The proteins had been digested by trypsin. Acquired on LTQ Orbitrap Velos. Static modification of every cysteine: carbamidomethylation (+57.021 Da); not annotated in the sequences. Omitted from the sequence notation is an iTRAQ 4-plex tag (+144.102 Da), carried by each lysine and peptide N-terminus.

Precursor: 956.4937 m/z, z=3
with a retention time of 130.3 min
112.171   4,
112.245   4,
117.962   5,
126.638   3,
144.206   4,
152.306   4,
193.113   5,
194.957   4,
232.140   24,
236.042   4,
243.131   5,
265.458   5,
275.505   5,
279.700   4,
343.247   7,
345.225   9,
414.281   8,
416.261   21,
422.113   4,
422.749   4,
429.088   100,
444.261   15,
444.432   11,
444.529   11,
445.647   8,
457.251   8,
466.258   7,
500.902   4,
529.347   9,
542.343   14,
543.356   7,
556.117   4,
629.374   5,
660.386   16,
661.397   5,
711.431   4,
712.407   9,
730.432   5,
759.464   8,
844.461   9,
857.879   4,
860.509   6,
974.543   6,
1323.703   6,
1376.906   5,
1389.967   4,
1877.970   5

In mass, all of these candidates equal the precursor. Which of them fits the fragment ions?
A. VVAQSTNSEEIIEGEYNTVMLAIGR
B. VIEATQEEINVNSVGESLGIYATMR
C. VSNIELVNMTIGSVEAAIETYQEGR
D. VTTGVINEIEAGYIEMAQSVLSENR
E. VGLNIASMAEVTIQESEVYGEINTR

VVAQSTNSEEIIEGEYNTVMLAIGR, candidate A. Ion matches (b and y): 14 for A, 0 for B, 1 for C, 1 for D and 1 for E.

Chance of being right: 99%
Fragment annotation: {"232.14": "y2", "345.23": "y3", "416.26": "y4", "529.35": "y5", "660.39": "y6", "759.46": "y7", "860.51": "y8", "974.54": "y9", "343.25": "b2", "414.28": "b3", "542.34": "b4", "629.37": "b5", "730.43": "b6", "844.46": "b7", "712.41": "b6-H2O"}